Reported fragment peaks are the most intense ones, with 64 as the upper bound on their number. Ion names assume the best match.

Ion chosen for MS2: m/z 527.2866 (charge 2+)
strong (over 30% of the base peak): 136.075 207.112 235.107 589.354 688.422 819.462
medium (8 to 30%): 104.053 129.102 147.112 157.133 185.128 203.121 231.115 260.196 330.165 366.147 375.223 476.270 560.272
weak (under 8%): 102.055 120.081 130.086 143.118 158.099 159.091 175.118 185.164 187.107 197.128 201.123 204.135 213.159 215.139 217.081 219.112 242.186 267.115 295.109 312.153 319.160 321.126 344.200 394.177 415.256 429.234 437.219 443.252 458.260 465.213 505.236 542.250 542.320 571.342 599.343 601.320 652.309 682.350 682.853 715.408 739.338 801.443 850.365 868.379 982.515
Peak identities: 147.112 = y(1) +K; 260.196 = y(2) +L; 375.223 = y(3) +D; 476.270 = y(4) +T; 589.354 = y(5) +I; 688.422 = y(6) +V; 819.462 = y(7) +M; 235.107 = b(2) +AY; 366.147 = b(3) +M; 465.213 = b(4) +V; 129.102 = y(1)-H2O; 130.086 = y(1)-NH3; 242.186 = y(2)-H2O; 458.260 = y(4)-H2O; 571.342 = y(5)-H2O; 207.112 = a(2); 437.219 = a(4); 185.164 = int VI-CO; 197.128 = int IT-H2O; 203.121 = int MV-CO; 213.159 = int VI; 215.139 = int IT; 217.081 = int TD; 231.115 = int MV; 267.115 = int YM-CO; 295.109 = int YM; 312.153 = int ITD-H2O; 330.165 = int ITD; 344.200 = int MVI; 394.177 = int YMV; 429.234 = int VITD; 443.252 = int ITDL; 104.053 = Imm-M; 136.075 = Imm-Y
Proposed peptides:
* AYMVITDLK	0.99
PTMs: none
Elemental formula: C48H80N10O14S
Error: +1.0 ppm
Intensity explained: 82%
Cleavages seen: 7 of 8

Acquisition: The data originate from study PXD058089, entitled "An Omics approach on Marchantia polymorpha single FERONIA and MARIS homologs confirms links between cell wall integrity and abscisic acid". Sample from Marchantia polymorpha. Recorded for this sample: run type: fraction series; material: thallus with rhizoids; pooled conditions: Tak-1, Tak-2, Mpfer-1, Mpmri-1; extract: strong cation exchange fractionation; fraction: SCX fraction 7. The enzyme used for digestion was trypsin. How were the spectra acquired? On Q Exactive Plus, using HCD.